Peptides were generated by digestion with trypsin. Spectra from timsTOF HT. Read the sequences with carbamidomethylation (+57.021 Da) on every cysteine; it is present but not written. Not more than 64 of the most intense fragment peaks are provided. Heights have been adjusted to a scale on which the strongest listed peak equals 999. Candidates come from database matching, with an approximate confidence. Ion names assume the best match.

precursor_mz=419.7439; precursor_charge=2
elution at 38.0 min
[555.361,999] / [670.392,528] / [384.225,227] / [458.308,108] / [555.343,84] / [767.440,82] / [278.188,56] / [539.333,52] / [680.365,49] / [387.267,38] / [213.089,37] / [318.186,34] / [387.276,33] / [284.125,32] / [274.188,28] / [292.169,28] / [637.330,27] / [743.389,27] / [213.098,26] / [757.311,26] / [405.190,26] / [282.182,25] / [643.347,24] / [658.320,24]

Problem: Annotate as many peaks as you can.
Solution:
mz,ion
274.188,y2
387.276,y3
458.308,y4
555.361,y5
278.188,y5^2
670.392,y6
767.440,y7
384.225,y7^2
284.125,b3
213.089,internal-PD
282.182,internal-PAL

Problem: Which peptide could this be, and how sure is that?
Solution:
1. APDPALVR 0.99

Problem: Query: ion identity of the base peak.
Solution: m/z 555.361 = y5; the last 5 residues (PALVR), charge 1+.

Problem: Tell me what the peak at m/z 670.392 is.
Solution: At m/z 670.392 the ion is y6, which denotes the last 6 residues (DPALVR), charge 1+.

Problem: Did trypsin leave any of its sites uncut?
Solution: None were missed.